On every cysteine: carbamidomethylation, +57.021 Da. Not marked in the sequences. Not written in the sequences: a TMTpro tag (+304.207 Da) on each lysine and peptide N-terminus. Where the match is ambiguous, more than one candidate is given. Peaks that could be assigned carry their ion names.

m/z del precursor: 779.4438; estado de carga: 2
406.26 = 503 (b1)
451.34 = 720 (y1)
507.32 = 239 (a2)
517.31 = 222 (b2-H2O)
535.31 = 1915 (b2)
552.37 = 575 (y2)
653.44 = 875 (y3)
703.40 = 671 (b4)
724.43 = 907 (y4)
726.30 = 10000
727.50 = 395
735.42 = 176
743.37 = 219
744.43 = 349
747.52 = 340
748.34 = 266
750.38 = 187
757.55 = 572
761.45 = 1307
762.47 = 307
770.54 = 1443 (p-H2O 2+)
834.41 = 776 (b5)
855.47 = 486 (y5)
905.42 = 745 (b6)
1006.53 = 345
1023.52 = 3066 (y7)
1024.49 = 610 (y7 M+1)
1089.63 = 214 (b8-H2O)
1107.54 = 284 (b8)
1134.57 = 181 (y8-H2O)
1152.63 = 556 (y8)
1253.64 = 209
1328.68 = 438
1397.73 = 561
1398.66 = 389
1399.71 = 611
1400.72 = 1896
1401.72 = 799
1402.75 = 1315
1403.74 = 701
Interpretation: TEPAMATTK
Probability correct: 99%
Mods: only the fixed ones; Chemical formula: C55[13C]14H118N12[15N]4O21S; Calculated monoisotopic mass: 1556.8729 Da; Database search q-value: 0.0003; Protein match: E3 ubiquitin-protein ligase RBBP6 (RBBP6, Q7Z6E9); Position in protein: 92-100; Taxon: Homo sapiens; Neutral mass: 1556.873 Da

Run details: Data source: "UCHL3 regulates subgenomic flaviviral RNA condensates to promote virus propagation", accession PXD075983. Taxon: Homo sapiens. Proteolytic enzyme: trypsin. Data were collected with CID fragmentation on Q Exactive HF. Expect fragment mass errors of up to 0.5 m/z.